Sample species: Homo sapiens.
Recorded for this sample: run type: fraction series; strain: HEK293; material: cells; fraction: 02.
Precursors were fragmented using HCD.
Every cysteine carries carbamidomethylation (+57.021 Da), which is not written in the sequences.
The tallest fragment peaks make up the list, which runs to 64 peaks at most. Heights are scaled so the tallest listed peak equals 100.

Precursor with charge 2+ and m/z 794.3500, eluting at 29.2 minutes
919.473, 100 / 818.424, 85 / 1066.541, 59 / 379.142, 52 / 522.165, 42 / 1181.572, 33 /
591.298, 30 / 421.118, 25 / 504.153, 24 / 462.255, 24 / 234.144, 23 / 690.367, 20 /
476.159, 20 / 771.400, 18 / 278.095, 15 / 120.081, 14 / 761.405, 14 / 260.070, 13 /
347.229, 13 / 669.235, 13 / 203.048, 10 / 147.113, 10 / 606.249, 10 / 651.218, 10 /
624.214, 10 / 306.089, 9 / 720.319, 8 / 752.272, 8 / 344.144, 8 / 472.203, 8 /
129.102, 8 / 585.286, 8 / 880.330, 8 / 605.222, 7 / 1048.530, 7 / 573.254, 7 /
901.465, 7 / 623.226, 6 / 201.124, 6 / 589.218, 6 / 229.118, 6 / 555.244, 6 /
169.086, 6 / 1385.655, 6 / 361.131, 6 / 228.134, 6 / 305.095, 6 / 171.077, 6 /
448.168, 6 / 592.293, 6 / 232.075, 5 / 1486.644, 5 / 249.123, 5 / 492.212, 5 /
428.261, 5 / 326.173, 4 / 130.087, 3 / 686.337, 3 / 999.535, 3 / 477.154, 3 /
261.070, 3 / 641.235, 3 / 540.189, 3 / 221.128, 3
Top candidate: [+42.0106]-CGFDFTGAVEDISK
Estimated probability: 99%
Elemental formula: C69H102N16O25S | Monoisotopic mass: 1586.6923 Da | Mass error: -4.3 ppm | Bonds covered: 13 of 13 | Protein: Aspartate aminotransferase, mitochondrial (GOT2, P00505) | Location: 187-200 | Organism: Homo sapiens | Measured neutral mass: 1586.685 Da | Order taken from the database: none
Peak labels: 147.113 y1 | 234.144 y2 | 347.229 y3 | 462.255 y4 | 591.298 y5 | 690.367 y6 | 761.405 y7 | 818.424 y8 | 919.473 y9 | 1066.541 y10 | 1181.572 y11 | 1385.655 y13 | 203.048 b1 | 260.070 b2 | 522.165 b4 | 669.235 b5 | 129.102 y1-H2O | 130.087 y1-NH3 | 901.465 y9-H2O | 1048.530 y10-H2O | 504.153 b4-H2O | 651.218 b5-H2O | 752.272 b6-H2O | 880.330 b8-H2O | 232.075 a2 | 379.142 a3 | 641.235 a5 | 201.124 int. IS | 221.128 int. FT-CO | 228.134 int. GAV | 229.118 int. VE | 249.123 int. FT | 344.144 int. VED | 120.081 immonium F